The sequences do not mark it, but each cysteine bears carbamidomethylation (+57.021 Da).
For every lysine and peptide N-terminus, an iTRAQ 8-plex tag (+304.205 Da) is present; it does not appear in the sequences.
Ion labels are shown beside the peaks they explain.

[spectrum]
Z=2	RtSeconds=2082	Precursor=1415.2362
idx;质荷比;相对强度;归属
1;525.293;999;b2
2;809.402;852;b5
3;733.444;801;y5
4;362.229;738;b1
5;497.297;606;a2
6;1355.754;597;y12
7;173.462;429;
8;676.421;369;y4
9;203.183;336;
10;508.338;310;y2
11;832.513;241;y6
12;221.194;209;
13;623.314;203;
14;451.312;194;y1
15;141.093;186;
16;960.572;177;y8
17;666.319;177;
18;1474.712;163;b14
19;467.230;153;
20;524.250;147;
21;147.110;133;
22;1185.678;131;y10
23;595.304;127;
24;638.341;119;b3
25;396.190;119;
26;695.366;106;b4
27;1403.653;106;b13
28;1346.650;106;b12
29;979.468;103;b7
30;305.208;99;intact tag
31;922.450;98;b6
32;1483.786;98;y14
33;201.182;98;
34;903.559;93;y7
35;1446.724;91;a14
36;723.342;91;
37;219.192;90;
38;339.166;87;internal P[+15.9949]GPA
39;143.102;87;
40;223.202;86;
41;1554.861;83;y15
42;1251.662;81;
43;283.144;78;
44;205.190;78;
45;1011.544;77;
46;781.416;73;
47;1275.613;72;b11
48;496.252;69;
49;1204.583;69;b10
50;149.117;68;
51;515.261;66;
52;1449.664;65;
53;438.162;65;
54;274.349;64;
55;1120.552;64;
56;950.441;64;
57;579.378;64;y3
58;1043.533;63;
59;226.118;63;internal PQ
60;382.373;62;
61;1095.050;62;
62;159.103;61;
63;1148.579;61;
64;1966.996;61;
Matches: {"GYP[+15.9949]GNP[+15.9949]GPAGAAGAP[+15.9949]GPQGAVGPAGK": "75%"}
Observed mass: 2828.458 Da

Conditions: The sample was prepared from Sus scrofa domesticus. Sample details: run type: fraction series; strain: Duroc x Landrace x Large White crossbred; material: longissimus dorsi skeletal muscle; multiplexed diets: control (1.31% lysine), lysine deficiency (0.83% lysine), lysine rescue, pooled reference; fraction: 14. Proteolysis: trypsin. Acquired on Orbitrap Fusion with HCD.